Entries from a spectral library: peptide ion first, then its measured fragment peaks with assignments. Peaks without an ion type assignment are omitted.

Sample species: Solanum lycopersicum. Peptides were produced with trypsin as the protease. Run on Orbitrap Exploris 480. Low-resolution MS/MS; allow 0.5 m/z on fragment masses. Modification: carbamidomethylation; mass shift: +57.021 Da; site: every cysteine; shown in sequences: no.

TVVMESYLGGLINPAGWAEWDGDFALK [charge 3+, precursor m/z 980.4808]
159.10 508 imm. W
173.17 799 a2
201.05 711 b2
331.21 297 y3
478.19 384 y4
650.44 783 y6
680.37 286 b13-18^2
738.17 276 b14^2
765.40 494 y7
792.42 428 b7-18
951.48 999 y8
952.40 346 y8 13C
962.45 282 b9-18
1080.53 745 y9
1081.52 367 y9 13C
1151.55 993 y10
1152.51 792 y10 13C
1337.60 279 y11
1394.64 603 y12
1395.71 641 y12 13C
1562.72 635 y14
Chance of being right: 99%

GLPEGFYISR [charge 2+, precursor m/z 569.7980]
136.14 64 imm. Y
143.15 214 a2
171.09 76 b2
175.13 88 y1
244.16 58 y2-18
245.03 61 y2-17
262.13 60 y2
343.15 44 y5^2
369.14 93 a4
375.14 54 y3
426.25 53 a5
484.85 352 y8^2
538.28 178 y4
685.36 111 y5
686.37 43 y5 13C
742.41 999 y6
743.32 240 y6 13C
853.49 67 y7-18
871.45 739 y7
872.45 191 y7 13C
968.47 415 y8
969.51 128 y8 13C
Chance of being right: 99%

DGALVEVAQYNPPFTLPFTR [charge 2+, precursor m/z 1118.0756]
244.02 307 b3
329.21 96 a4
357.07 229 b4
428.20 94 a5
503.20 96 y4-17
520.23 460 y4
521.28 91 y4 13C
557.32 105 a6
585.29 238 b6
633.38 157 y5
755.26 208 b8
881.52 90 y7
883.31 99 b9
978.50 196 y8
979.45 133 y8 13C
1046.50 147 b10
1058.62 123 y9-17
1075.62 999 y9
1076.56 497 y9 13C
1189.62 584 y10
1190.61 399 y10 13C
1352.70 310 y11
1353.60 86 y11 13C
1551.87 163 y13
Chance of being right: 99%

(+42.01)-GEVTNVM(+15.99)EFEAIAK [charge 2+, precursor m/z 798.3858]
129.06 216 y1-18
147.15 180 y1
201.10 286 a2 or y2-17
218.15 553 y2
229.08 999 b2
300.20 340 a3
328.16 579 b3
331.23 277 y3
402.29 391 y4
411.19 628 b4-18
412.16 166 b4-18 13C
429.14 430 b4
430.16 167 b4 13C
525.27 204 b5-18
531.26 173 y5
543.15 158 b5
642.26 315 b6
678.39 249 y6
679.39 124 y6 13C
807.40 341 y7
808.38 160 y7 13C
954.41 432 y8
955.46 334 y8 13C
1053.59 215 y9
1167.58 187 y10
1168.62 122 y10 13C
1268.65 228 y11
1269.65 119 y11 13C
Chance of being right: 99%

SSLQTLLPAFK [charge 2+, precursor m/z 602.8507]
129.11 164 y1-18
147.06 130 y1 or a2
174.99 195 b2
270.13 255 b3-18
288.15 113 b3
294.14 250 y2
365.27 96 y3
462.22 999 y4
463.29 124 y4 13C
575.32 211 y5
688.46 202 y6
789.45 188 y7
900.50 124 y8-17
Chance of being right: 99%